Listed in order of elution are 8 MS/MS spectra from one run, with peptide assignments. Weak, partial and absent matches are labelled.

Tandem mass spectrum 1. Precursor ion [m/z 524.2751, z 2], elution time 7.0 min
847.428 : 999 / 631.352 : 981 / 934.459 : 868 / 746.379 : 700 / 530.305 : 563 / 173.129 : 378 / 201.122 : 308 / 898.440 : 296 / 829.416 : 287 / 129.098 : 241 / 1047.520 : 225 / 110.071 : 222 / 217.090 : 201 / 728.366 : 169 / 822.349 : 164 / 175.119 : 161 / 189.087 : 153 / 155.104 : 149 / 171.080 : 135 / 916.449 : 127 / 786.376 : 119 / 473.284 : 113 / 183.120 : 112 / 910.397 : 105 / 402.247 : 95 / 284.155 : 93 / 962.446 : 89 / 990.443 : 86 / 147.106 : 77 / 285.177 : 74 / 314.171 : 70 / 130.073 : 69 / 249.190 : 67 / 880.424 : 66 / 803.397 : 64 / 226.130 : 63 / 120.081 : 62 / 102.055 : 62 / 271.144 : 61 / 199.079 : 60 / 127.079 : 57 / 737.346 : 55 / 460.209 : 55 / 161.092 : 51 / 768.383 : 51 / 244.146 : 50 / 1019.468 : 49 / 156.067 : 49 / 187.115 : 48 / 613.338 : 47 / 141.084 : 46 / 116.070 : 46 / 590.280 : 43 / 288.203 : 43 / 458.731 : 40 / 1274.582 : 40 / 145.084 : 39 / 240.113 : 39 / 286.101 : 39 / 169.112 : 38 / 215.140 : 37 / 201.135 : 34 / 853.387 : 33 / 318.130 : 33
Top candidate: LSTDTGANLR
ID confidence: firm
Modified residues: none | Error: +0.0 ppm | Share of listed intensity explained: 61% | Bond coverage: 9 of 9 | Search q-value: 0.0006 | Cleavage: one end was not made by the enzyme
Matched peaks: 161.092 -> int(ST-CO) | 173.129 -> a2+ | 175.119 -> y1+ | 189.087 -> int(ST) | 201.122 -> b2+ | 288.203 -> y2+ | 318.130 -> int(TDT) | 402.247 -> y3+ | 458.731 -> y9-H2O++ | 473.284 -> y4+ | 530.305 -> y5+ | 613.338 -> y6-H2O+ | 631.352 -> y6+ | 728.366 -> y7-H2O+ | 746.379 -> y7+ | 829.416 -> y8-H2O+ | 847.428 -> y8+ | 916.449 -> y9-H2O+ | 934.459 -> y9+

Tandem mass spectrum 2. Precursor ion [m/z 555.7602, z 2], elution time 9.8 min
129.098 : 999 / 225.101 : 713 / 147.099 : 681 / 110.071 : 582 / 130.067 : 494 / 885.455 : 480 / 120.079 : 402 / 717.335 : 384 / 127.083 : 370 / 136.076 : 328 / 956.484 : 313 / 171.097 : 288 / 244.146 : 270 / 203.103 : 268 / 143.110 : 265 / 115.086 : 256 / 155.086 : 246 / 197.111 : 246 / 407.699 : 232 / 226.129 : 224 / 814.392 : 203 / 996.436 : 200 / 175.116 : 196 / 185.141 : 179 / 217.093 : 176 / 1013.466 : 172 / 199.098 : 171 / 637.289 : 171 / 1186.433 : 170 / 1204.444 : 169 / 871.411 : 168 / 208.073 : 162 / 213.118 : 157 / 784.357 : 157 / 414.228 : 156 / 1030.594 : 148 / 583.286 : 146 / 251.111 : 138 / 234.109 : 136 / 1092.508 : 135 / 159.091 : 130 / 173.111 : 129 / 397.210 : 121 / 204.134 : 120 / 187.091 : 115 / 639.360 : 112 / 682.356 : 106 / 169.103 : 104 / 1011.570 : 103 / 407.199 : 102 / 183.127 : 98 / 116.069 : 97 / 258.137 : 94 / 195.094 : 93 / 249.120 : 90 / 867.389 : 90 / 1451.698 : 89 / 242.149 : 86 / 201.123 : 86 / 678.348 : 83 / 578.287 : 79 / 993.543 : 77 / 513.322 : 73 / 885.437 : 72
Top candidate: PQTFTEMEK
ID confidence: fair
Matched peaks: 120.079 -> imm(F) | 407.199 -> y3+ | 637.289 -> y5+ | 784.357 -> y6+ | 867.389 -> y7-H2O+ | 996.436 -> y8-NH3+ | 1013.466 -> y8+

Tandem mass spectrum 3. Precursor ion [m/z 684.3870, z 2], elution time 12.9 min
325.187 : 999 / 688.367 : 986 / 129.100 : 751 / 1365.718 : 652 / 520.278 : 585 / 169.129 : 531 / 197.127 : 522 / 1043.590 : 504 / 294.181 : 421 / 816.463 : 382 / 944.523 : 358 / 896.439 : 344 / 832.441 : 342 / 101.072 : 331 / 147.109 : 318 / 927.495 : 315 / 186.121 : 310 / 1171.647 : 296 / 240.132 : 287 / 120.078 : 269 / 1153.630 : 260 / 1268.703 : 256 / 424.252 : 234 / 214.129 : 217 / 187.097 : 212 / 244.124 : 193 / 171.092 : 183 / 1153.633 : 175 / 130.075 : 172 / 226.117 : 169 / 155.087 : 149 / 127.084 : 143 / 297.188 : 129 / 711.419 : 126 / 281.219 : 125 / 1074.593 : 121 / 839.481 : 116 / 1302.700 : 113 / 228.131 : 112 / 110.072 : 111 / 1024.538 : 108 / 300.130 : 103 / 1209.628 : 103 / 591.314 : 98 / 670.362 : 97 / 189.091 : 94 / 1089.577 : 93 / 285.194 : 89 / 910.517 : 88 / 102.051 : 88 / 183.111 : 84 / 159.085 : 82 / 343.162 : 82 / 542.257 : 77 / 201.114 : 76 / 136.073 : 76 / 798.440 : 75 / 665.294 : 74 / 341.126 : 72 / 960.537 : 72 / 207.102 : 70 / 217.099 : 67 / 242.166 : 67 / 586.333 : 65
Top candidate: (+26)-VAQVQKPAPEFK
ID confidence: fair
Matched peaks: 101.072 -> imm(Q) | 197.127 -> b2+ | 294.181 -> y2+ | 325.187 -> b3+ | 424.252 -> b4+ | 520.278 -> y4+ | 586.333 -> y10++ | 591.314 -> y5+ | 670.362 -> y6-H2O+ | 688.367 -> y6+ | 816.463 -> y7+ | 927.495 -> y8-NH3+ | 944.523 -> y8+ | 1043.590 -> y9+ | 1074.593 -> b10+ | 1153.633 -> y10-H2O+ | 1171.647 -> y10+

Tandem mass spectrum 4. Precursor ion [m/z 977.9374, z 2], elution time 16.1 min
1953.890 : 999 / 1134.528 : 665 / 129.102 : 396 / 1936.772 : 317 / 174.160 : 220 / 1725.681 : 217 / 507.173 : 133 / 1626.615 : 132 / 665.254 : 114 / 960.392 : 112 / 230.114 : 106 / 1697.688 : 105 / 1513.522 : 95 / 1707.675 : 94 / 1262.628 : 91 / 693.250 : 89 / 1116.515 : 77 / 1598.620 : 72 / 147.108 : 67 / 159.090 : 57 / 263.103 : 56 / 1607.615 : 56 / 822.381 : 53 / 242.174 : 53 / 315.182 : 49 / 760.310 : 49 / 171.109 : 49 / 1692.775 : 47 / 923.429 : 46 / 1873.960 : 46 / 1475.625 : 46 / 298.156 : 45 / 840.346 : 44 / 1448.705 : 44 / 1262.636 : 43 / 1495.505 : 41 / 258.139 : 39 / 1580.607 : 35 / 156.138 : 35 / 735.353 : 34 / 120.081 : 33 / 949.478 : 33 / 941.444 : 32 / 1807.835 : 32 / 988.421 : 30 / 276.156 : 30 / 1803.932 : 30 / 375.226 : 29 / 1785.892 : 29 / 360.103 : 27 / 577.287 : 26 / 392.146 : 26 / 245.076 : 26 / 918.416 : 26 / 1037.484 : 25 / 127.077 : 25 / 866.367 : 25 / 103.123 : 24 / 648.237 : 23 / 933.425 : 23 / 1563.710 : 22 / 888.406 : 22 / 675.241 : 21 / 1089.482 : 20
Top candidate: FDEDWKPNTSGTSDVEK
ID confidence: firm
Modified residues: none | Error: +0.5 ppm | Share of listed intensity explained: 38% | Bond coverage: 12 of 16 | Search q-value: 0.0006 | Cleavage: one end was not made by the enzyme
Matched peaks: 120.081 -> imm(F) | 129.102 -> y1-H2O+ | 159.090 -> imm(W) | 263.103 -> b2+ | 276.156 -> y2+ | 360.103 -> int(DED) | 375.226 -> y3+ | 392.146 -> b3+ | 507.173 -> b4+ | 577.287 -> y5+ | 665.254 -> a5+ | 675.241 -> b5-H2O+ | 693.250 -> b5+ | 735.353 -> y7+ | 822.381 -> y8+ | 923.429 -> y9+ | 1037.484 -> y10+ | 1116.515 -> y11-H2O+ | 1134.528 -> y11+ | 1262.628 -> y12+ | 1448.705 -> y13+ | 1563.710 -> y14+ | 1692.775 -> y15+

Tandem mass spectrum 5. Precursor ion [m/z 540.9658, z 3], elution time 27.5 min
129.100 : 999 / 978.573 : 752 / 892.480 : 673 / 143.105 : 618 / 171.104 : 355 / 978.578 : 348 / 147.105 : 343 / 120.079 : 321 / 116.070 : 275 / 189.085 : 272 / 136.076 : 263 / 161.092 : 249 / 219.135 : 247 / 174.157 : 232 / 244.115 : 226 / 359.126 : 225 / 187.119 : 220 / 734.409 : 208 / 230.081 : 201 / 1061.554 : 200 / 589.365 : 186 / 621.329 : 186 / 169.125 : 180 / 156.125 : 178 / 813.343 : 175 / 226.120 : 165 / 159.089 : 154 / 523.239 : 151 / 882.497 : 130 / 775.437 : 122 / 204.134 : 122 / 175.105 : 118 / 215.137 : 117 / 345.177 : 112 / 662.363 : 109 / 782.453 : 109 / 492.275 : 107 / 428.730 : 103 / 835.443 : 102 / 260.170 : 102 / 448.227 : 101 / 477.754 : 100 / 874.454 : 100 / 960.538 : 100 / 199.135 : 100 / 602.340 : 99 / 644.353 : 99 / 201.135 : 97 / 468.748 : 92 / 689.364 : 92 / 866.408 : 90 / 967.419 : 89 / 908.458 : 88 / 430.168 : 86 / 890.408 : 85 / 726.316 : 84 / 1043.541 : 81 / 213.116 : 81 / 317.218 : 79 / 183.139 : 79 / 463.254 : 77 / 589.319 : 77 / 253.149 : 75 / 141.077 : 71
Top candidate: VADNELPVNHTILGK as its M+1 isotope
ID confidence: fair
Matched peaks: 204.134 -> y2+ | 317.218 -> y3+ | 602.340 -> y11-NH3++ | 782.453 -> y7+ | 978.573 -> y9+

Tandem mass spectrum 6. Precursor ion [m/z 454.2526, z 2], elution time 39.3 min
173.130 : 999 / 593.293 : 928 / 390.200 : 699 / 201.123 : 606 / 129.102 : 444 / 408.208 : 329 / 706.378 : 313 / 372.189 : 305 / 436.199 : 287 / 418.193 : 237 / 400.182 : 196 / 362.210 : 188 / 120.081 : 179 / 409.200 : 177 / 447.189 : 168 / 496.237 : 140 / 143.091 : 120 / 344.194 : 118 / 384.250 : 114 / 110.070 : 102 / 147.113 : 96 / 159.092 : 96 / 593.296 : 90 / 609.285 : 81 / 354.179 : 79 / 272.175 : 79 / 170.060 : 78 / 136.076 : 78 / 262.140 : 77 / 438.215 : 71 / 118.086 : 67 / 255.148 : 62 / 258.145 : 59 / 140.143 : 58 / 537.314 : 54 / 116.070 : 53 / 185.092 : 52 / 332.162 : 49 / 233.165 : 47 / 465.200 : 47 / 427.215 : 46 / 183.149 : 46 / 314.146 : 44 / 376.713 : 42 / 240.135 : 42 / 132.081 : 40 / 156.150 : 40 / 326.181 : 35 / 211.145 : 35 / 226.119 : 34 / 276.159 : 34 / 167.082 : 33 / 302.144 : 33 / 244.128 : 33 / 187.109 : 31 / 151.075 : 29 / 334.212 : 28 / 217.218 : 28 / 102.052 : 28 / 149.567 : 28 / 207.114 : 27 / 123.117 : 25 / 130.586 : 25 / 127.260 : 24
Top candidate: SLLPSFDK as its M+1 isotope
ID confidence: firm
Modified residues: none | Share of listed intensity explained: 48% | Bond coverage: 5 of 7 | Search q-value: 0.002
Matched peaks: 120.081 -> imm(F) | 129.102 -> y1-H2O+ | 147.113 -> y1+ | 167.082 -> int(PS-H2O) | 173.130 -> a2+ | 183.149 -> int(LP-CO) | 185.092 -> int(PS) | 201.123 -> b2+ | 211.145 -> int(LP) | 244.128 -> y2-H2O+ | 262.140 -> y2+ | 332.162 -> int(PSF) | 447.189 -> int(PSFD) | 496.237 -> y4+ | 593.293 -> y5+ | 706.378 -> y6+

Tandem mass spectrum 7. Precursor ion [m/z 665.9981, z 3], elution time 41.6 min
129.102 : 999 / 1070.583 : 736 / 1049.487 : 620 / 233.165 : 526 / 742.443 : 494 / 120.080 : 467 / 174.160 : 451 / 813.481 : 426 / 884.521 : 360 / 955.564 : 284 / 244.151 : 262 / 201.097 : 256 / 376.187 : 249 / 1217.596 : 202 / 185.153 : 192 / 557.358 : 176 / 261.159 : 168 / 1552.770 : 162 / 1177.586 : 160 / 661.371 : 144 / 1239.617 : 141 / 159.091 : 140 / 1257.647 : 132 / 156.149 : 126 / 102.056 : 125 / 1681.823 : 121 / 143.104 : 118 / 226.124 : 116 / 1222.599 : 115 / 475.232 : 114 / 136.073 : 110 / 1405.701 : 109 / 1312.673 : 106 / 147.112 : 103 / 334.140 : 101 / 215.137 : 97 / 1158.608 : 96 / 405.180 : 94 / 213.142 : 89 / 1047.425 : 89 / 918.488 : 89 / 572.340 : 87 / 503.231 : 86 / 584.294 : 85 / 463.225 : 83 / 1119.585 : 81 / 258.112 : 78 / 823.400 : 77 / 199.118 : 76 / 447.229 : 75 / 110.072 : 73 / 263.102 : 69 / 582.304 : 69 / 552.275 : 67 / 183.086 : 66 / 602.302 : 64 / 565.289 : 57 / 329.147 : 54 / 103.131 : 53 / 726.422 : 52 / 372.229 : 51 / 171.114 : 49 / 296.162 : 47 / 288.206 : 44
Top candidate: EALEFLDKPENEYELR as its M+1 isotope
ID confidence: fair
Matched peaks: 102.056 -> a1+ | 120.080 -> imm(F) | 136.073 -> imm(Y) | 288.206 -> y2+ | 296.162 -> b3-H2O+ | 823.400 -> y6+ | 1049.487 -> y8+ | 1177.586 -> y9+ | 1405.701 -> y11+ | 1552.770 -> y12+ | 1681.823 -> y13+

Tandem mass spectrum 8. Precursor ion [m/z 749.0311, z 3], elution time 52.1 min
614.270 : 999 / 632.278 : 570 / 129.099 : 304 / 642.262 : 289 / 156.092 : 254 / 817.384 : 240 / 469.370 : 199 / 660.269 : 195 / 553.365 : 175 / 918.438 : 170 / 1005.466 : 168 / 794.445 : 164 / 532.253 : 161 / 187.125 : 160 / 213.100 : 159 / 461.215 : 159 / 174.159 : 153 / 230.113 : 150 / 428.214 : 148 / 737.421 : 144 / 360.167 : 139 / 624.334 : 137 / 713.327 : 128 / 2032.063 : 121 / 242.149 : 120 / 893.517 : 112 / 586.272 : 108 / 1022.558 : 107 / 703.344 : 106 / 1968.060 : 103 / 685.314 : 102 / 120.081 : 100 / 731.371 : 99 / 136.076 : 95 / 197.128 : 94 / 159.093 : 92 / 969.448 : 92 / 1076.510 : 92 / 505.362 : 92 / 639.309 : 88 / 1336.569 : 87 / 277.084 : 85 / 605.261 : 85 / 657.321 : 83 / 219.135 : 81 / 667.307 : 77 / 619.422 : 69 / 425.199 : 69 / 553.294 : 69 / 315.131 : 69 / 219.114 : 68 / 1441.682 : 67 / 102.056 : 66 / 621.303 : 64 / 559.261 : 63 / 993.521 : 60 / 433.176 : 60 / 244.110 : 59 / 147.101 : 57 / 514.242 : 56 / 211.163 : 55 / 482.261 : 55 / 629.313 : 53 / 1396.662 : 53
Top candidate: LAGADPVLGVEM(ox)ASTGEVATFGH
ID confidence: firm
Modified residues: oxidation on M12 | Error: -0.8 ppm | Share of listed intensity explained: 30% | Bond coverage: 15 of 22 | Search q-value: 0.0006 | Cleavage: one end was not made by the enzyme
Matched peaks: 102.056 -> imm(E) | 120.081 -> imm(F) | 213.100 -> y2+ | 242.149 -> b3+ | 315.131 -> int(AGAD) | 360.167 -> y3+ | 428.214 -> b5+ | 433.176 -> int(GVEM(ox)) | 461.215 -> y4+ | 514.242 -> y5-H2O+ | 532.253 -> y5+ | 624.334 -> b7+ | 737.421 -> b8+ | 794.445 -> b9+ | 817.384 -> y8+ | 893.517 -> b10+ | 918.438 -> y9+ | 1005.466 -> y10+ | 1022.558 -> b11+ | 1076.510 -> y11+

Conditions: Protease: trypsin.